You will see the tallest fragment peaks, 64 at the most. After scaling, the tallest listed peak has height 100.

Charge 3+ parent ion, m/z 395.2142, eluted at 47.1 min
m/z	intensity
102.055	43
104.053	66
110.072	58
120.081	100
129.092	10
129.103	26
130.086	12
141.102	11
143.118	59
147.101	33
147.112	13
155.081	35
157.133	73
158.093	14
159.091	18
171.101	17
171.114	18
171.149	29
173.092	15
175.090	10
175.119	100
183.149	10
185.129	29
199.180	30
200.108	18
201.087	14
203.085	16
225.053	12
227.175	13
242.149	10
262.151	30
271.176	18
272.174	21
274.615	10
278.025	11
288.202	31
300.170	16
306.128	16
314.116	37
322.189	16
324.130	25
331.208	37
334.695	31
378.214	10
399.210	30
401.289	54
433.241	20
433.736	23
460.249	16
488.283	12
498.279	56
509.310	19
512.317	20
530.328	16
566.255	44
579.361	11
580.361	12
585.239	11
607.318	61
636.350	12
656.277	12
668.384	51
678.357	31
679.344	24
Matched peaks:
mz,ion
102.055,a1
104.053,imm. M
110.072,imm. H
158.093,y1-NH3
173.092,a2
175.119,y1
200.108,y3 2+
201.087,b2
242.149,internal-ALG
262.151,y2
314.116,b3-H2O
334.695,y6 2+
399.210,y3
498.279,y4
668.384,y6
Interpretation: EAMALGIVHSR
How sure: 99%
Other contenders: none close
Formula: C50H86N16O15S
Monoisotopic mass: 1182.6179 Da
Bonds covered: 6 of 10
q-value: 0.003
Organism: Chlamydomonas reinhardtii
Neutral mass: 1182.621 Da
Order not shown by the fragments: E1-A2, M3-L5, G6-I7

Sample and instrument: The sample material stems from Chlamydomonas reinhardtii. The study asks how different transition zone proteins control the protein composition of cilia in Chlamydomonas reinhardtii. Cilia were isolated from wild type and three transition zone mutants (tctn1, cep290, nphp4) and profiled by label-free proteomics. Recorded for this sample: strain: 21gr (CC-1690, mt+); genotype: wild type; material: cilia. Enzymatic digestion was performed using trypsin. The instrument was Q Exactive HF, and the fragmentation method was HCD.